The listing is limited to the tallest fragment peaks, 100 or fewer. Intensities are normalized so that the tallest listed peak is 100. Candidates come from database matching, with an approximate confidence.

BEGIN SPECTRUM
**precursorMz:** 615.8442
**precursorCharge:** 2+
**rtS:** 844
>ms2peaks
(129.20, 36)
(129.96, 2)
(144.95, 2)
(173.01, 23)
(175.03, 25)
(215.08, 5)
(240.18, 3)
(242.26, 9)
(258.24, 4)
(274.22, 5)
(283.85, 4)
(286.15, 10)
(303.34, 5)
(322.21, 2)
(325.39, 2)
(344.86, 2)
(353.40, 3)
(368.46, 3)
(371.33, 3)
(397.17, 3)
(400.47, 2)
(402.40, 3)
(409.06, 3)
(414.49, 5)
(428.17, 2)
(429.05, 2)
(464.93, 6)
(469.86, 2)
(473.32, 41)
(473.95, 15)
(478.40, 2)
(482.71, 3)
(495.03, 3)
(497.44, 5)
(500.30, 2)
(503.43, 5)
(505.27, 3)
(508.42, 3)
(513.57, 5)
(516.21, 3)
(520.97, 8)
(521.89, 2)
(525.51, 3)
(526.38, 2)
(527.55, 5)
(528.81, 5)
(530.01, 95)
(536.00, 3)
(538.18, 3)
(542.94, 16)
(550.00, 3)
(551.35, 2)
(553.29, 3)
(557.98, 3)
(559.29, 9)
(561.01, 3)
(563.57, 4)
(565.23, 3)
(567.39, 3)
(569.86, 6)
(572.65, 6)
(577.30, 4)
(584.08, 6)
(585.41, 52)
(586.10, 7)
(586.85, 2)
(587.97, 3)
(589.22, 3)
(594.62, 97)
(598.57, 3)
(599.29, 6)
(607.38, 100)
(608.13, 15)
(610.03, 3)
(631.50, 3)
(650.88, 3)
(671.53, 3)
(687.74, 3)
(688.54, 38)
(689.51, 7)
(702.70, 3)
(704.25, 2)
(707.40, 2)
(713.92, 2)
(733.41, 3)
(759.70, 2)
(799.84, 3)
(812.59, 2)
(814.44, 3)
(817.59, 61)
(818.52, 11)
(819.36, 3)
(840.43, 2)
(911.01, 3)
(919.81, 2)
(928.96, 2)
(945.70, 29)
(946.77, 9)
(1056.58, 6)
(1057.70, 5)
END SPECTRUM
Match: (carb)-EIKEGQTVKR (0.85)
Modified residues: carbamylation on the N-terminus; Monoisotopic mass: 1229.6728 Da; Matched intensity: 40%; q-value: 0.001; Source protein: ATP synthase subunit alpha (atpA, A9W2R3); Protein positions: 81-90; Taxon: Methylorubrum extorquens; Order taken from the database: none
Annotation:
m/z 530.01: y9^2
m/z 817.59: y7
m/z 473.32: y8^2
m/z 688.54: y6
m/z 945.70: y8
m/z 175.03: y1
m/z 173.01: b1
m/z 818.52: y7 isotope
m/z 286.15: b2
m/z 946.77: y8 isotope
m/z 689.51: y6 isotope
m/z 1056.58: b9
m/z 503.43: y4
m/z 1057.70: b9 isotope
m/z 303.34: y2
m/z 258.24: a2
m/z 402.40: y3
m/z 631.50: y5
m/z 397.17: b3-NH3

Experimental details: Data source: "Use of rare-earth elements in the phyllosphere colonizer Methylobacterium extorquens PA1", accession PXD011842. The analysed material came from Methylorubrum extorquens PA1. Sample details: strain: PA1; material: bacterial cells. Protein digestion was performed with trypsin. Setup: Orbitrap Fusion, HCD. Low-resolution MS/MS; allow 0.5 m/z on fragment masses.